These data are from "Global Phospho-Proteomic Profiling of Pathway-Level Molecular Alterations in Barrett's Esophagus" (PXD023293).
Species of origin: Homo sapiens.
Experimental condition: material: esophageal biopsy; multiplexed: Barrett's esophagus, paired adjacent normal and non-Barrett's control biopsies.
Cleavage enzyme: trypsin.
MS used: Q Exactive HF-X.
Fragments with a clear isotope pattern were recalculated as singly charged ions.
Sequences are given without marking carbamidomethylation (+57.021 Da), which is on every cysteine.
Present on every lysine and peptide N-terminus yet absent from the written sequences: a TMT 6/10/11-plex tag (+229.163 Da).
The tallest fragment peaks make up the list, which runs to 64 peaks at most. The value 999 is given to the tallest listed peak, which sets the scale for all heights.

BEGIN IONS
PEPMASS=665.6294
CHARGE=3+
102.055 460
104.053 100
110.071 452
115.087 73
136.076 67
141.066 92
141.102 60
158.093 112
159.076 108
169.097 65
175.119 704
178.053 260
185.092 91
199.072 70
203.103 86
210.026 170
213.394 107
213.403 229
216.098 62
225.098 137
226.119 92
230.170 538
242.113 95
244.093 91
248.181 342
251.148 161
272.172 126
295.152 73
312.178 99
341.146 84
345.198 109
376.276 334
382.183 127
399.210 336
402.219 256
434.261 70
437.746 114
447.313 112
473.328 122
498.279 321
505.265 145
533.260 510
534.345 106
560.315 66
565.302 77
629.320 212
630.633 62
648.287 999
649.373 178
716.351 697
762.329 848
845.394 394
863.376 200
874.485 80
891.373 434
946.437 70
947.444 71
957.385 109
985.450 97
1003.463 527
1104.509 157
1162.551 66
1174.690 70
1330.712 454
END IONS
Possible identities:
  DGMDNETGTESMVSHR, 0.99
Mods: only the fixed ones | Elemental formula: C75[13C]4H128N23[15N]O32S2 | Calculated mass: 1993.8672 Da | Bond coverage: 15 of 15 | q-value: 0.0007 | Order not fixed by the main ion series: none
Ion assignments: {"648.287": "b4", "762.329": "b5", "175.119": "y1", "716.351": "y6", "230.170": "cleaved tag", "1003.463": "y9", "533.260": "b3", "102.055": "immonium E", "110.071": "immonium H", "891.373": "b6", "845.394": "y7", "399.210": "y3", "498.279": "y4", "402.219": "b2", "629.320": "y5", "863.376": "a6", "1104.509": "y10", "505.265": "a3", "225.098": "int SH", "382.183": "y3-NH3", "158.093": "y1-NH3", "345.198": "b1", "159.076": "int TG", "104.053": "immonium M", "312.178": "y2", "985.450": "y9-H2O", "141.066": "int TG-H2O", "244.093": "int NE", "295.152": "y2-NH3", "947.444": "y8+i", "946.437": "y8", "216.098": "int NE-CO"}